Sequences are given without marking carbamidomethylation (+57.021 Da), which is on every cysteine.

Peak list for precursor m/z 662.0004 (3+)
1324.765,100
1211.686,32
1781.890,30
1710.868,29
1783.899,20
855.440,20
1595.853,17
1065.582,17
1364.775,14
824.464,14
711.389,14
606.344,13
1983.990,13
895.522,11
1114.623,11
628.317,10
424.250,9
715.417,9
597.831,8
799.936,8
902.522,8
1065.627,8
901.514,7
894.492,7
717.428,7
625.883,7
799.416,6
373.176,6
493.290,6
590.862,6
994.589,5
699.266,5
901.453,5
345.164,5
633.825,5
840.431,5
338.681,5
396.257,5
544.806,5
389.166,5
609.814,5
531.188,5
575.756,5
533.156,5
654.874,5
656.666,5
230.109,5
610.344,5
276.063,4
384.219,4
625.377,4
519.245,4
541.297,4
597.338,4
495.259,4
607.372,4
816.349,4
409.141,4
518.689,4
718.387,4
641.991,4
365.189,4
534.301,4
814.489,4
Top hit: TTADCADALAVAITHANLR
Estimated confidence: high, 99%
Other candidates: none found
Modifications: only the fixed ones | Molecular formula: C82H138N26O29S | Monoisotopic mass: 1982.9844 Da | Cleavages seen: 11 of 18 | Protein match: Crossover junction endodeoxyribonuclease RuvC (ruvC, Q9A3G6) | Location: 144-162 | Protein's organism: Caulobacter vibrioides | Neutral mass: 1982.979 Da
Fragment matches: 389.17 b4 | 531.19 b5-H2O | 610.34 y5 | 625.38 y12 2+ | 625.88 y12 2+ iso1 | 711.39 y6 | 824.46 y7 | 895.52 y8 | 994.59 y9 | 1065.63 y10 | 1364.78 y13 | 1595.85 y15 | 1710.87 y16 | 1781.89 y17
Likely interfering peptide: IPNVSVNMPLIK (2+), giving 715.42 y6 | 814.49 y7 | 855.44 b8 | 1065.58 b10 | 1211.69 y11

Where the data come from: Organism of origin: Caulobacter vibrioides NA1000. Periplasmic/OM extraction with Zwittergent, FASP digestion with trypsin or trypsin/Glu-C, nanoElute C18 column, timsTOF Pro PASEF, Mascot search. Experimental condition: strain: NA1000; medium: PYE. The protein sample was treated with trypsin for digestion. Measured on timsTOF Pro.